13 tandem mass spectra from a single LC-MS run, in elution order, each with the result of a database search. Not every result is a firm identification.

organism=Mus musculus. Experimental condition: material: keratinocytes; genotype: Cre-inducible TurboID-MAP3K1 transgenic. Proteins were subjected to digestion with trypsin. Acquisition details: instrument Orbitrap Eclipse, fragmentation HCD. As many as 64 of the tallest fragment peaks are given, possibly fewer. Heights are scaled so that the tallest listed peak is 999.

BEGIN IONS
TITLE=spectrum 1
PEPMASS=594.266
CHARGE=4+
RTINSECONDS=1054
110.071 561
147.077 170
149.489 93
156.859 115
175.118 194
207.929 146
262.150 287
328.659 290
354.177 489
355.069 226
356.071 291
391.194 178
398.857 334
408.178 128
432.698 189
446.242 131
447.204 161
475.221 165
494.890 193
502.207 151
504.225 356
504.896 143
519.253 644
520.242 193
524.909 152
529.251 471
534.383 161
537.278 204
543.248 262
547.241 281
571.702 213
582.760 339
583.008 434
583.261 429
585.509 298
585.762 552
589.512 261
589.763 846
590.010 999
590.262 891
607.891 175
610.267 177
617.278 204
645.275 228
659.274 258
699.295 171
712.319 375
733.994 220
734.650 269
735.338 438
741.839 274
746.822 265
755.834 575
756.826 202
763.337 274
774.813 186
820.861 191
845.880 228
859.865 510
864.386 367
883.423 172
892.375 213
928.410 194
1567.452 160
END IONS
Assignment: SSSRGPYESGS[+27.9949]GHSSGLGHQESR
Certainty: very low
Next best: SSSRGPYESGSGHS[+27.9949]SGLGHQESR [very low]; SSSRGPYESGSGHSS[+27.9949]GLGHQESR [very low]
Assignments (top candidate):
mz,ion
110.07,imm(H)
147.08,a2
175.12,y1
262.15,y2
328.66,y5++
391.19,y3
398.86,y11+++
432.70,b8++
475.22,b5
504.23,y15+++
519.25,y4
520.24,y10-H2O++
529.25,y10++
547.24,y16+++
589.76,precursor-H2O++++
590.01,precursor-NH3++++
590.26,precursor-NH3++++ isotope
617.28,y12-H2O++
659.27,b13++
712.32,y14++
733.99,b22+++
735.34,b7
746.82,y15-H2O++
755.83,y15++
774.81,b16++
859.87,b18++
864.39,b8
883.42,y8
928.41,b19++

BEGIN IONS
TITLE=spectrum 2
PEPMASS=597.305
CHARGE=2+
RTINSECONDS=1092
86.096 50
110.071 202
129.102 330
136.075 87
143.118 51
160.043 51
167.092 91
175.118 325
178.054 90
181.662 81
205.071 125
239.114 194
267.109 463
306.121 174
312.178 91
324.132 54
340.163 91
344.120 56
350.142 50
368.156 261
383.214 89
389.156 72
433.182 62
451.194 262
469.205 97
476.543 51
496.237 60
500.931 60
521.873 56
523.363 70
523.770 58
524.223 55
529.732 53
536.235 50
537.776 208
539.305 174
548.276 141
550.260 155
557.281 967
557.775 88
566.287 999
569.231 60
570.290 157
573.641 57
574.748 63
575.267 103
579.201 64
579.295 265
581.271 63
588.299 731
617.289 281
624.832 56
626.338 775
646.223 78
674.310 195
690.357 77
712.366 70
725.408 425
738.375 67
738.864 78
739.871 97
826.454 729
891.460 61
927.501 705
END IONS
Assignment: [+27.9949]-THTTVSGVAHR
Certainty: fairly high
Elemental formula: C49H80N18O17 | Bond coverage: 8 of 10
Assignments:
mz,ion
110.07,imm(H)
175.12,y1
239.11,a2
267.11,b2
312.18,y2
340.16,a3
350.14,b3-H2O
368.16,b3
383.21,y3
451.19,b4-H2O
469.21,b4
539.31,y5
550.26,b5-H2O
588.30,precursor-H2O++
626.34,y6
725.41,y7
826.45,y8
927.50,y9

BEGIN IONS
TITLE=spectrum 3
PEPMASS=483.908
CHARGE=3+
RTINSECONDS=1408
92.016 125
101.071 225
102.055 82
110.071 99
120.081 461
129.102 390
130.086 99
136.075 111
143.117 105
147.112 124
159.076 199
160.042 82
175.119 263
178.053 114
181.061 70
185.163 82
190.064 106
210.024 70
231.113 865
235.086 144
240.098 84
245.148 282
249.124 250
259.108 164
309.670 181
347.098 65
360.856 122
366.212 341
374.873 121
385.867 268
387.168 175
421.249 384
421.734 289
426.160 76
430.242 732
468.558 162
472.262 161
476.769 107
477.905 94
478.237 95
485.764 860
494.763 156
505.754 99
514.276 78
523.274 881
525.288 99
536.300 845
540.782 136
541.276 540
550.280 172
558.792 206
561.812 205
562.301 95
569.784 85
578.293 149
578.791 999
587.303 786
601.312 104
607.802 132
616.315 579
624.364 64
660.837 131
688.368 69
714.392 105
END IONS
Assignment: EFQE[+57.0215]QLESARR
Certainty: medium
Assignments:
mz,ion
101.07,imm(Q)
102.06,a1
120.08,imm(F)
159.08,int. SA
175.12,y1
245.15,y4++
249.12,a2
259.11,b2-H2O
309.67,y5++
366.21,y6++
387.17,b3-H2O
430.24,y7++
472.26,y4-NH3
477.91,precursor-H2O+++
478.24,precursor-NH3+++
523.27,y8++
578.29,y9-H2O++
578.79,y9-NH3++
587.30,y9++
601.31,y5-NH3
660.84,y10++
714.39,y6-NH3

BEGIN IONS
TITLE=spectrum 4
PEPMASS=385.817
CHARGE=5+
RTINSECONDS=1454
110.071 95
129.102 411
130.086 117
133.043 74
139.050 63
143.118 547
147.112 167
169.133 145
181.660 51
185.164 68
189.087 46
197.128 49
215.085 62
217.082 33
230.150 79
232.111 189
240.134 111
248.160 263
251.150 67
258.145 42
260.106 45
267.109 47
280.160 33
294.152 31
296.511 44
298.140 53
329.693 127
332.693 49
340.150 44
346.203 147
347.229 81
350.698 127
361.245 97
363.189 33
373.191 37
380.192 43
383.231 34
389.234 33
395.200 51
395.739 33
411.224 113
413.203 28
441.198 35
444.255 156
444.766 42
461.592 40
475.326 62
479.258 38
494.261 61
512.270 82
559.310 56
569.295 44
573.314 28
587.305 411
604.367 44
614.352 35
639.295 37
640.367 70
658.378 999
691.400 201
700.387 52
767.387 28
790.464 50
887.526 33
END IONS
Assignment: [+57.0215]-LC[+57.0215]VLHEKTPVSEKVTK
Certainty: low
Next best: LC[+57.0215]VLH[+57.0215]EKTPVSEKVTK [very low]; LC[+57.0215]VLHE[+57.0215]KTPVSEKVTK [very low]
Assignments (top candidate):
mz,ion
110.07,imm(H)
129.10,y1-H2O
130.09,y1-NH3
133.04,imm(C(cam))
143.12,a1
147.11,y1
230.15,y2-H2O
248.16,y2
296.51,y8+++
346.20,y6++
347.23,y3
373.19,int. C[+57.0215]VL
380.19,int. LHE
395.74,y7++
413.20,int. PVSE
461.59,y12+++
475.33,y4
479.26,int. VLHE
604.37,y5
614.35,y11-H2O++
640.37,int. PVSEKV
691.40,y6
790.46,y7
887.53,y8

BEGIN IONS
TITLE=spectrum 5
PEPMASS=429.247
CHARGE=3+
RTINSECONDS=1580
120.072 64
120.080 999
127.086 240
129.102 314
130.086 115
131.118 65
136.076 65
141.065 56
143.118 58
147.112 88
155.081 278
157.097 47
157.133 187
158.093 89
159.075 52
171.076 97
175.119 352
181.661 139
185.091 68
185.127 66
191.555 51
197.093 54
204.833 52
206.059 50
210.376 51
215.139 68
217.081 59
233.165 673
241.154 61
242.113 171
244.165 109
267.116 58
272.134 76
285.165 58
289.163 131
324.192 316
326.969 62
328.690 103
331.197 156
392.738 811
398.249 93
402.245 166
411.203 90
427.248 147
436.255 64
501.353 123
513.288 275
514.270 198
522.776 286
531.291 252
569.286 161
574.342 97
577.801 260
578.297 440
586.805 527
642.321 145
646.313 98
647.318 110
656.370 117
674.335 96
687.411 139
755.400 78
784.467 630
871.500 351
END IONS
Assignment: FIGPSPE[+57.0215]VVRK
Certainty: fairly high
Elemental formula: C59H96N16O16 | Bond coverage: 6 of 10
Assignments:
mz,ion
120.08,imm(F)
129.10,y1-H2O
130.09,y1-NH3
147.11,y1
233.17,a2
242.11,int. GPS
392.74,y6++
427.25,y7-H2O++
436.26,y7++
501.35,y4
513.29,y9++
687.41,y5
784.47,y6
871.50,y7

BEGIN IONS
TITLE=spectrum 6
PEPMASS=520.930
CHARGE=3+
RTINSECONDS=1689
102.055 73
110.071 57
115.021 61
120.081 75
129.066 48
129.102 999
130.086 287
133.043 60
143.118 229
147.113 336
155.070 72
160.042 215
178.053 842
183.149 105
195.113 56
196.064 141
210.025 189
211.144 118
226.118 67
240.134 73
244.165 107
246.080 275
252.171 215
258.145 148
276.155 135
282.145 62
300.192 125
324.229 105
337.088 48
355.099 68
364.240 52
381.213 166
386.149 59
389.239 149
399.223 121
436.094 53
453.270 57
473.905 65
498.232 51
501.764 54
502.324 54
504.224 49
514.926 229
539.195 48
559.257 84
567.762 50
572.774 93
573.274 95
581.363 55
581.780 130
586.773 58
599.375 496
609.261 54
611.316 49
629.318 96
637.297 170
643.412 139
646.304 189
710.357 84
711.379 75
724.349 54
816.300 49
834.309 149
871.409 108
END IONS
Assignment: [+27.9949]-LKEC[+57.0215]C[+57.0215]DKPLLEK
Certainty: fairly high
Elemental formula: C66H113N17O22S2 | Bond coverage: 10 of 11
Assignments:
mz,ion
102.06,imm(E)
129.10,y1-H2O
130.09,y1-NH3
133.04,imm(C(cam))
147.11,y1
183.15,int. PL-CO
211.14,int. PL
252.17,b2-H2O
258.15,y2-H2O
276.16,y2
300.19,y5++
324.23,int. PLL
364.24,y6++
381.21,b3-H2O
389.24,y3
399.22,b3
436.09,int. C[+57.0215]C[+57.0215]D
453.27,int. PLLE
473.91,y11+++
501.76,y8++
502.32,y4
514.93,precursor-H2O+++
559.26,b4
572.77,y9-H2O++
573.27,y9-NH3++
581.36,y5-H2O
581.78,y9++
586.77,b9++
599.38,y5
637.30,y10-H2O++
646.30,y10++
710.36,y11++
816.30,b6-H2O
834.31,b6

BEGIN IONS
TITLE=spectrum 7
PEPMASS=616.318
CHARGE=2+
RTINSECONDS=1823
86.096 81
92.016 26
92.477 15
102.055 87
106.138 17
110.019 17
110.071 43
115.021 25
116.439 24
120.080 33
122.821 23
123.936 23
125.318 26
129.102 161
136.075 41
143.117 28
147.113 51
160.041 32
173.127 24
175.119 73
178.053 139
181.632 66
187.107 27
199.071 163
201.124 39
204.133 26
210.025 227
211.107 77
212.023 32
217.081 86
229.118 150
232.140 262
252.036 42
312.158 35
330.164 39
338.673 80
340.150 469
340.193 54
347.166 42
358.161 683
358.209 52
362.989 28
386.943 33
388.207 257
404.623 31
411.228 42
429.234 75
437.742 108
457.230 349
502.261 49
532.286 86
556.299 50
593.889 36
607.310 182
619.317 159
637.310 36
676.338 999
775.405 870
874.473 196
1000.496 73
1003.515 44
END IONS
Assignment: [+27.9949]-LSEVVGSGKDGR
Certainty: medium
Next best: LS[+27.9949]EVVGSGKDGR [very low]
Assignments (top candidate):
mz,ion
86.10,imm(L/I)
102.06,imm(E)
175.12,y1
199.07,int. SE-H2O
201.12,a2
211.11,b2-H2O
217.08,int. SE
229.12,b2
232.14,y2
330.16,a3
338.67,y7++
340.15,b3-H2O
347.17,y3
358.16,b3
388.21,y8++
429.23,y9-NH3++
437.74,y9++
457.23,b4
502.26,y10++
532.29,y5
556.30,b5
607.31,precursor-H2O++
619.32,y6
676.34,y7
775.41,y8
874.47,y9
1000.50,b10
1003.52,y10

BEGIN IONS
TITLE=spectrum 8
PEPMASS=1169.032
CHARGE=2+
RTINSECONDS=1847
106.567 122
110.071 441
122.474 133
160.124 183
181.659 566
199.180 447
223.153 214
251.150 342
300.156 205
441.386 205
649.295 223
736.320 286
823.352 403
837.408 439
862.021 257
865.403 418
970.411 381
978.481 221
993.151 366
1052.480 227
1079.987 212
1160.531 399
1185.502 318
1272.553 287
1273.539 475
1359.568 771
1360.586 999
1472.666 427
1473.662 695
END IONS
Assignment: LLEGEDAHLSSSQFSSGS[+27.9949]QSSR
Certainty: very low
Next best: LLEGEDAHLSSSQFSSGSQS[+27.9949]SR [very low]; LLEGEDAHLSSSQFSSGSQSS[+27.9949]R [very low]
Assignments (top candidate):
mz,ion
110.07,imm(H)
199.18,a2
223.15,int. HL-CO
251.15,int. HL
300.16,int. LEG
649.30,y6
736.32,y7
823.35,y8
837.41,a8
865.40,b8
970.41,y9
978.48,b9
1160.53,precursor-NH3++
1185.50,y11
1272.55,y12
1359.57,y13
1472.67,y14
1473.66,y14 isotope

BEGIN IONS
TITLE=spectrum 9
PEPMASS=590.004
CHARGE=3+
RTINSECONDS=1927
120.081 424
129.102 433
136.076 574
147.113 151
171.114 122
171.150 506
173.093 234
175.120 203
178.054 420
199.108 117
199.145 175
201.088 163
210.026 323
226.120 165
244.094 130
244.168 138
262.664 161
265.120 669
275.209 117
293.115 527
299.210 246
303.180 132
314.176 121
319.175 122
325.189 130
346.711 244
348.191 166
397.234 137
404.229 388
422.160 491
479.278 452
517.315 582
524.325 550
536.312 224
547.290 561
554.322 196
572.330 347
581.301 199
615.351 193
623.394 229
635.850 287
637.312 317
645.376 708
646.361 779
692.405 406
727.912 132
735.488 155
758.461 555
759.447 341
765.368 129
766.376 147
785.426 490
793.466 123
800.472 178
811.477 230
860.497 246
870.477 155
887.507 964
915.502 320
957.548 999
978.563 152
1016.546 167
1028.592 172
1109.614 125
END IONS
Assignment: VVK[+57.0215]KPASSSSAPQSIPK
Certainty: very low
Next best: VVKK[+57.0215]PASSSSAPQSIPK [very low]
Assignments (top candidate):
mz,ion
129.10,y1-H2O
147.11,y1
171.15,a2
199.15,b2
244.17,y2
554.32,y5-H2O
572.33,y5
785.43,y15++
1028.59,b10

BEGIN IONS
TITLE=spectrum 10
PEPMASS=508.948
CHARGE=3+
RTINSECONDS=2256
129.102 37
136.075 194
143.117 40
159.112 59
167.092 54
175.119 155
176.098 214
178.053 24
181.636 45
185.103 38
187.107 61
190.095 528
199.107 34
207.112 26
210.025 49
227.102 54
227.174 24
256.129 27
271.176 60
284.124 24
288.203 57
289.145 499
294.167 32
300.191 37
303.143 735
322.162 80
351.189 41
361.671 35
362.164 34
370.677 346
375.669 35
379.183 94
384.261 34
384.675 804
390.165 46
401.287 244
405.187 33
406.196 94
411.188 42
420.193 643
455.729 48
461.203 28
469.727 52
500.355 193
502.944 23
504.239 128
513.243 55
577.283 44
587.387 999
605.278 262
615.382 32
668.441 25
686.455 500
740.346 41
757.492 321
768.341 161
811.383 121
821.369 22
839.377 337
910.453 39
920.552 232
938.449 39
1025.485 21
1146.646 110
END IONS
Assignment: unassigned

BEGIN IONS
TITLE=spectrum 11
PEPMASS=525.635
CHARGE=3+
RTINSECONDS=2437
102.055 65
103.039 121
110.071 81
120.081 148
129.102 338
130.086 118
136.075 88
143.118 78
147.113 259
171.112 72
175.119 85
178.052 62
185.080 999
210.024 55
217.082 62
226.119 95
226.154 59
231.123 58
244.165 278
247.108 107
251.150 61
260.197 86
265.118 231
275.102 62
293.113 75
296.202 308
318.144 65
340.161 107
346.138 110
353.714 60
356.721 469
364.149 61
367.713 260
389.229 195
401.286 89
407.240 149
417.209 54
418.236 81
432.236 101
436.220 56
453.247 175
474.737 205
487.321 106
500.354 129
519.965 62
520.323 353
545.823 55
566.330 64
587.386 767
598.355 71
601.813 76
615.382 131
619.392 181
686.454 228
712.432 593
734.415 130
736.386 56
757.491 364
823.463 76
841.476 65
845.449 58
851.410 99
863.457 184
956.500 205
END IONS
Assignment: [+27.9949]-LKHLVDEPQNLIK
Certainty: fairly high
Next best: LK[+27.9949]HLVDEPQNLIK [very low]
Elemental formula: C71H119N19O21 | Bond coverage: 10 of 12
Assignments (top candidate):
mz,ion
102.06,imm(E)
110.07,imm(H)
129.10,y1-H2O
130.09,y1-NH3
147.11,y1
226.12,int. PQ
244.17,y4++
251.15,int. HL
260.20,y2
340.16,int. PQN
356.72,y6++
367.71,b6++
389.23,b3-H2O
407.24,b3
432.24,b7++
453.25,int. PQNL
487.32,y4
520.32,b4
566.33,int. PQNLI
598.36,y5-NH3
601.81,b10++
615.38,y5
619.39,b5
712.43,y6
734.42,b6
823.46,y7-H2O
841.48,y7
845.45,b7-H2O
863.46,b7
956.50,y8

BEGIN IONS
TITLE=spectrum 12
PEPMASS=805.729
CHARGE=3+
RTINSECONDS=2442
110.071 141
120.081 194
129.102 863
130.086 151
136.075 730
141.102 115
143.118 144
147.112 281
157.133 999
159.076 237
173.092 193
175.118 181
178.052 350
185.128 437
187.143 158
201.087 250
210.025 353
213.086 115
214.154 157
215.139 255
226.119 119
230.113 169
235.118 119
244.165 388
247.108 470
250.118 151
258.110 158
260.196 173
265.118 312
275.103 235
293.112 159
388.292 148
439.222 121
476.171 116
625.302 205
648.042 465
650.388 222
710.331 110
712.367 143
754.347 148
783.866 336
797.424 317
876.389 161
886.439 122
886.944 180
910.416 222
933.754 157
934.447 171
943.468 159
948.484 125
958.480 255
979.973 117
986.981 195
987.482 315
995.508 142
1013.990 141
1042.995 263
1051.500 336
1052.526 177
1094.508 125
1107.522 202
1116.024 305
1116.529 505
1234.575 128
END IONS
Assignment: ALEESNYELE[+57.0215]GKIKEWYEK
Certainty: very low
Next best: ALEESNYE[+57.0215]LEGKIKEWYEK [very low]; ALEESNYELEGK[+57.0215]IKEWYEK [very low]; ALEESNYELEGKIK[+57.0215]EWYEK [very low]
Assignments (top candidate):
mz,ion
129.10,y1-H2O
130.09,y1-NH3
136.08,imm(Y)
147.11,y1
157.13,a2
185.13,b2
439.22,y3
625.30,y4
754.35,y5
886.44,y13++
886.94,b15-H2O++
934.45,y14-H2O++
943.47,y14++
979.97,b16-H2O++
986.98,y15++
987.48,y15++ isotope
995.51,y7
1043.00,y16-NH3++
1051.50,y16++
1107.52,y17-NH3++
1116.02,y17++
1116.53,y17++ isotope

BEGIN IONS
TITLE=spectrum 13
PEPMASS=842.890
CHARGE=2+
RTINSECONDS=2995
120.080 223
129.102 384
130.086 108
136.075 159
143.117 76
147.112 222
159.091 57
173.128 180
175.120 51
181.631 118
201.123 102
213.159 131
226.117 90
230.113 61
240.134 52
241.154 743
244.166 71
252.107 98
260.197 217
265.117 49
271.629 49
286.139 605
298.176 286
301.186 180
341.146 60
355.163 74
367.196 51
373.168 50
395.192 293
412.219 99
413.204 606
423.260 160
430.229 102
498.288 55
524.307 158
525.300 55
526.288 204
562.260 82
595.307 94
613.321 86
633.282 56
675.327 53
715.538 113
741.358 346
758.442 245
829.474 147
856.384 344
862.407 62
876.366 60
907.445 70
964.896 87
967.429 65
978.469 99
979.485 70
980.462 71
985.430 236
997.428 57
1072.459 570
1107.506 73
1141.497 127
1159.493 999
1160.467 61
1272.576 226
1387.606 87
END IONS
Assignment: [+27.9949]-VLGDLSSEDGC[+57.0215]TYLK
Certainty: fairly high
Elemental formula: C71H113N17O28S | Bond coverage: 12 of 14
Assignments:
mz,ion
129.10,y1-H2O
130.09,y1-NH3
136.08,imm(Y)
147.11,y1
173.13,int. LS-CO
201.12,int. LS
213.16,a2
241.15,b2
260.20,y2
265.12,int. TY
286.14,int. LGD
298.18,b3
373.17,int. GDLS
395.19,b4-H2O
413.20,b4
423.26,y3
524.31,y4
526.29,b5
595.31,b6-H2O
613.32,b6
741.36,y6
856.38,y7
985.43,y8
1072.46,y9
1159.49,y10
1272.58,y11
1387.61,y12